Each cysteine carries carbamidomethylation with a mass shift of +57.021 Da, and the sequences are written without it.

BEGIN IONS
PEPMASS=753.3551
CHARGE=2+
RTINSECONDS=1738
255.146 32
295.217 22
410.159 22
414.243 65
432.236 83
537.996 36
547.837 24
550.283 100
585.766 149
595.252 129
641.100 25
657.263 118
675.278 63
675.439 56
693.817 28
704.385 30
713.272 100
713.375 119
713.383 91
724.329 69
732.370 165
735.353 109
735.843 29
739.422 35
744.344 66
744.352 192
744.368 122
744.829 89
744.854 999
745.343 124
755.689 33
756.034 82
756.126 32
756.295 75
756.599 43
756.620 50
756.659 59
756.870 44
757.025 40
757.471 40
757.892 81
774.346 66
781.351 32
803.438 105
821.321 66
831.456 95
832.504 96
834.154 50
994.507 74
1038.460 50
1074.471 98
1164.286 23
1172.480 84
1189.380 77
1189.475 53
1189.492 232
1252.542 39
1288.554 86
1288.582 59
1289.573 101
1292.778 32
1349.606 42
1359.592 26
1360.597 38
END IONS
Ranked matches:
- RPDVTYVY(+79.97)DVAK (confidence 0.99)
Mods: phosphorylation on Y8
Molecular formula: C65H101N16O23P
Intensity explained: 44%
Backbone bonds with an ion: 9 of 11
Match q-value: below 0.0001
Peaks accounted for: 595.252: b9^2, 657.263: y5-H2O, 675.278: y5, 732.370: b6, 744.352: parent-H2O^2, 744.854: parent-NH3^2, 774.346: y6, 1038.460: y8, 1074.471: b8, 1172.480: b9-NH3, 1189.492: b9, 1252.542: y10, 1288.554: b10, 1349.606: y11, 1359.592: b11, 1360.597: b11 M+1

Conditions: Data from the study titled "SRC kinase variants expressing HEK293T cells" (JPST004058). Sample species: Homo sapiens. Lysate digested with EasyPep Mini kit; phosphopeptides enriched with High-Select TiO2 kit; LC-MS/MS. Sample conditions: strain: HEK293T; material: cell lysate; extract: TiO2 phosphopeptide enrichment. Proteolysis: trypsin.